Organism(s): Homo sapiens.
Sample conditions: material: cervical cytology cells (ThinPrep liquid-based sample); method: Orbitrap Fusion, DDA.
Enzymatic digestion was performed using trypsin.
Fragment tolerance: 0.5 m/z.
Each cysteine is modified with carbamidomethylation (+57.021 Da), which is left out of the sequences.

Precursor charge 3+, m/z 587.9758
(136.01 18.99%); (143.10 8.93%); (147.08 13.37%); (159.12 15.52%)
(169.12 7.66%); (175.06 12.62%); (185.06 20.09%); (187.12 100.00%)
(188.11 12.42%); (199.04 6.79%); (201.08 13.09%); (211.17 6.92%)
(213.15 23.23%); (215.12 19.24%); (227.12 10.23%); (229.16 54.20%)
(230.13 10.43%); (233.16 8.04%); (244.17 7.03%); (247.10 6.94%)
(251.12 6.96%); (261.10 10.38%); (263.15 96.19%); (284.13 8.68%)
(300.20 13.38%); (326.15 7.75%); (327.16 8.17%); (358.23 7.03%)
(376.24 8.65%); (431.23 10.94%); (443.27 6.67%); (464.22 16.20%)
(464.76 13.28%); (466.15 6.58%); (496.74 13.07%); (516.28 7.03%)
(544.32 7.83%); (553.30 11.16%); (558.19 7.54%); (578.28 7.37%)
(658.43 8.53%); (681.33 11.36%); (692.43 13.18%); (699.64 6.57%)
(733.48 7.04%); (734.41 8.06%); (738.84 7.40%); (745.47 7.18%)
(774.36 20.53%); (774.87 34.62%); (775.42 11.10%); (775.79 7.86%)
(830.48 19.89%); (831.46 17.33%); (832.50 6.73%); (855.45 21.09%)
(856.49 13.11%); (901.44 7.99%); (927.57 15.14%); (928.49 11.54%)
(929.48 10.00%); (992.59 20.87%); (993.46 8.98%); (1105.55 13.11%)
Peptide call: TIADLE[+14.0157]LHYQEFIR - 85%; alternatively none of these - 15%
Precursor mass error: -2.4 ppm
Matched intensity: 34%
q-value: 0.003
Stretches of unproven order: T1-I2, L5-E6, Q10-I13
Assigned peaks:
(136.01 18.99%) "immonium Y"; (143.10 8.93%) "?"; (147.08 13.37%) "?"; (159.12 15.52%) "?"
(169.12 7.66%) "?"; (175.06 12.62%) "y1"; (185.06 20.09%) "?"; (187.12 100.00%) "a2"
(188.11 12.42%) "?"; (199.04 6.79%) "?"; (201.08 13.09%) "?"; (211.17 6.92%) "?"
(213.15 23.23%) "?"; (215.12 19.24%) "b2"; (227.12 10.23%) "?"; (229.16 54.20%) "?"
(230.13 10.43%) "?"; (233.16 8.04%) "?"; (244.17 7.03%) "?"; (247.10 6.94%) "?"
(251.12 6.96%) "?"; (261.10 10.38%) "?"; (263.15 96.19%) "?"; (284.13 8.68%) "?"
(300.20 13.38%) "?"; (326.15 7.75%) "?"; (327.16 8.17%) "?"; (358.23 7.03%) "?"
(376.24 8.65%) "?"; (431.23 10.94%) "?"; (443.27 6.67%) "?"; (464.22 16.20%) "?"
(464.76 13.28%) "?"; (466.15 6.58%) "?"; (496.74 13.07%) "y7²⁺"; (516.28 7.03%) "?"
(544.32 7.83%) "y8-H2O²⁺"; (553.30 11.16%) "y8²⁺"; (558.19 7.54%) "?"; (578.28 7.37%) "?"
(658.43 8.53%) "?"; (681.33 11.36%) "y10²⁺"; (692.43 13.18%) "y5"; (699.64 6.57%) "?"
(733.48 7.04%) "?"; (734.41 8.06%) "?"; (738.84 7.40%) "y11²⁺"; (745.47 7.18%) "?"
(774.36 20.53%) "?"; (774.87 34.62%) "y12²⁺"; (775.42 11.10%) "?"; (775.79 7.86%) "?"
(830.48 19.89%) "?"; (831.46 17.33%) "?"; (832.50 6.73%) "?"; (855.45 21.09%) "y6"
(856.49 13.11%) "y6 isotope"; (901.44 7.99%) "?"; (927.57 15.14%) "?"; (928.49 11.54%) "?"
(929.48 10.00%) "?"; (992.59 20.87%) "y7"; (993.46 8.98%) "y7 isotope"; (1105.55 13.11%) "y8"